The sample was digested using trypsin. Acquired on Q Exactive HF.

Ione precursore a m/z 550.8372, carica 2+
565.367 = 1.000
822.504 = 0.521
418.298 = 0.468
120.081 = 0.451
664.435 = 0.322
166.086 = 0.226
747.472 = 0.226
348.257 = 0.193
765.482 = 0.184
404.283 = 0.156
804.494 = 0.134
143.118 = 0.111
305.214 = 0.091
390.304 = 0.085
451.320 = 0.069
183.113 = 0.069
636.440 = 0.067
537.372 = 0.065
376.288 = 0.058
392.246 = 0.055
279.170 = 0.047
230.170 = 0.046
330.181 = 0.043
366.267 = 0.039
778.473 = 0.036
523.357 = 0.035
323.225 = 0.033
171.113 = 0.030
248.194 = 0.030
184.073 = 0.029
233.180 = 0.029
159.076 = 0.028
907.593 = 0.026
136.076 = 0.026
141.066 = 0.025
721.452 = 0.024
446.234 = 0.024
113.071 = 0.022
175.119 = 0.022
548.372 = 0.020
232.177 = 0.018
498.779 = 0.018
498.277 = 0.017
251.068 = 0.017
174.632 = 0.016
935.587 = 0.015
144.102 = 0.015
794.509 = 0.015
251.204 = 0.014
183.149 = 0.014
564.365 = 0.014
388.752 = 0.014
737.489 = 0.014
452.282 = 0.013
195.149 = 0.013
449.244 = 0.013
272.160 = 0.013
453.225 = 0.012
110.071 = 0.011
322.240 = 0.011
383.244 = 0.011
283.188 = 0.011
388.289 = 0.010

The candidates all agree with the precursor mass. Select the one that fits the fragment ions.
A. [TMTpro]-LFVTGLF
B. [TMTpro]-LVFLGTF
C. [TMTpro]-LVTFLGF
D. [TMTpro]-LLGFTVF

[TMTpro]-LFVTGLF, option A. Matches among the b and y ions: 8 for A, 4 for B, 4 for C and 3 for D.

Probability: 0.98
Explained peaks:
120.081  F immonium
141.066  int. TG-18
143.118  int. GL-28
159.076  int. TG
166.086  y1
171.113  int. GL
272.160  int. TGL
279.170  y2
305.214  whole tag
390.304  a1
418.298  b1
537.372  a2
565.367  b2
636.440  a3
664.435  b3
737.489  a4
747.472  b4-18
765.482  b4
794.509  a5
804.494  b5-18
822.504  b5
907.593  a6
935.587  b6